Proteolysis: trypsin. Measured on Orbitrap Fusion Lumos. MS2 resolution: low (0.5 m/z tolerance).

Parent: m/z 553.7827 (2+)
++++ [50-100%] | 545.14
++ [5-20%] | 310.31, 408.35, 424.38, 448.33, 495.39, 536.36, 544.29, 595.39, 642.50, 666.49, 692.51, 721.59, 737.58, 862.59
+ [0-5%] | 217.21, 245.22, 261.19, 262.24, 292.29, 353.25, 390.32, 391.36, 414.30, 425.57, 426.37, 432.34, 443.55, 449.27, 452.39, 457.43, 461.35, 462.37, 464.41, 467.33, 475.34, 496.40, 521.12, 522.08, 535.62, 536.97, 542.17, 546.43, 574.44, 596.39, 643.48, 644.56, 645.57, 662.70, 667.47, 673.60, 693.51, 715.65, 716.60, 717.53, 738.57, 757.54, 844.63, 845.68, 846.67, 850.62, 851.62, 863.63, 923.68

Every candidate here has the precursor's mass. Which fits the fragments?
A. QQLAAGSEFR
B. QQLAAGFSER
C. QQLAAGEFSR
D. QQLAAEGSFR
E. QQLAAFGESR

Choose E, QQLAAFGESR. The matched b and y ions number 5 for A, 7 for B, 7 for C, 5 for D and 10 for E.

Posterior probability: 0.99
Fragment assignments: precursor-H2O++ = 545.14, y_5 = 595.39, y_6 = 666.49, b_5-NH3 = 495.39, y_4 = 448.33, b_4-NH3 = 424.38, b_6-NH3 = 642.50, y_7 = 737.58, b_3-NH3 = 353.25, y_5 13C = 596.39, b_8 = 845.68, y_8 = 850.62, y_2-NH3 = 245.22, y_6 13C = 667.47, b_5-NH3 13C = 496.40, b_4-NH3 13C = 425.57, y_7 13C = 738.57, y_4 13C = 449.27, y_8 13C = 851.62, b_6-NH3 13C = 643.48, b_8 13C = 846.67